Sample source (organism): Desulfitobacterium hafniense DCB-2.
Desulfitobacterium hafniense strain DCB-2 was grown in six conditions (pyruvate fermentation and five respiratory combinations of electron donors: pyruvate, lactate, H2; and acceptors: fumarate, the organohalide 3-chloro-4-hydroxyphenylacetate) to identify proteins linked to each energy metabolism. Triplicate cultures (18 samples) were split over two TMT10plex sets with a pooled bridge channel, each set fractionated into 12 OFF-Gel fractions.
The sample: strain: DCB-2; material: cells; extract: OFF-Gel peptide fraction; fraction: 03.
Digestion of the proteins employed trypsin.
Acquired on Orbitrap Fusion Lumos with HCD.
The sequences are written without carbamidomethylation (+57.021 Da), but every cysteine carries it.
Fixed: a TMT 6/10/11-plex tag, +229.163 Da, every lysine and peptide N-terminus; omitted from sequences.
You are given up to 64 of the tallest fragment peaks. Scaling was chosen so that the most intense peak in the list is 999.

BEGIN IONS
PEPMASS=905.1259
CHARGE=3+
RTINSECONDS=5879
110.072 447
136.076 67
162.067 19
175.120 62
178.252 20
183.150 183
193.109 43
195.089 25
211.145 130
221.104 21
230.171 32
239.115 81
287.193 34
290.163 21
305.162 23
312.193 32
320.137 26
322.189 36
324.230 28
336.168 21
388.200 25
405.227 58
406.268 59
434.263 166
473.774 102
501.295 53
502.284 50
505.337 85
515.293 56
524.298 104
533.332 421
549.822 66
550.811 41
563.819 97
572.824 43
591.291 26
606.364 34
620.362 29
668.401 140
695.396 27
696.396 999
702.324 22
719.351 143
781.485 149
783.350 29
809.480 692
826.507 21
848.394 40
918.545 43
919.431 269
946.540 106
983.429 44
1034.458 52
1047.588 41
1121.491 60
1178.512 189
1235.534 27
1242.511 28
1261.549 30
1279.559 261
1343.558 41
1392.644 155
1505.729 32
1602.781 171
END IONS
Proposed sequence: GFVYIHTPIITGSDAEGAGEM[Oxidation]FR
ID confidence: very high
Runners-up: -
Mods: oxidation on M21
Molecular formula: C119[13C]4H186N29[15N]O37S
Explained intensity: 92%
Backbone bonds with an ion: 14 of 22
Source protein: Asparagine--tRNA ligase (asnS, Q24MK1)
Location: 153-175
Neutral mass: 2712.356 Da
Peak labels:
m/z 110.072: imm H
m/z 136.076: imm Y
m/z 175.120: y1
m/z 183.150: internal PI-CO
m/z 211.145: internal PI
m/z 221.104: internal HT-H2O
m/z 230.171: tag ion
m/z 239.115: internal HT
m/z 287.193: b1
m/z 305.162: y2-NH3
m/z 312.193: internal TPI
m/z 322.189: y2
m/z 324.230: internal PII
m/z 336.168: internal HTP
m/z 405.227: y3-CH4SO
m/z 406.268: a2
m/z 434.263: b2
m/z 473.774: b6^2
m/z 505.337: a3
m/z 515.293: b7-H2O^2
m/z 524.298: b7^2
m/z 533.332: b3
m/z 563.819: b8-H2O^2
m/z 572.824: b8^2
m/z 591.291: y5-CH4SO
m/z 620.362: b9-H2O^2
m/z 668.401: a4
m/z 696.396: b4
m/z 719.351: y7-CH4SO
m/z 781.485: a5
m/z 783.350: y7
m/z 809.480: b5
m/z 848.394: y8-CH4SO
m/z 918.545: a6
m/z 919.431: y9-CH4SO
m/z 946.540: b6
m/z 983.429: y9
m/z 1034.458: y10-CH4SO
m/z 1047.588: b7
m/z 1121.491: y11-CH4SO
m/z 1178.512: y12-CH4SO
m/z 1242.511: y12
m/z 1279.559: y13-CH4SO
m/z 1343.558: y13
m/z 1392.644: y14-CH4SO
m/z 1505.729: y15-CH4SO
m/z 1602.781: y16-CH4SO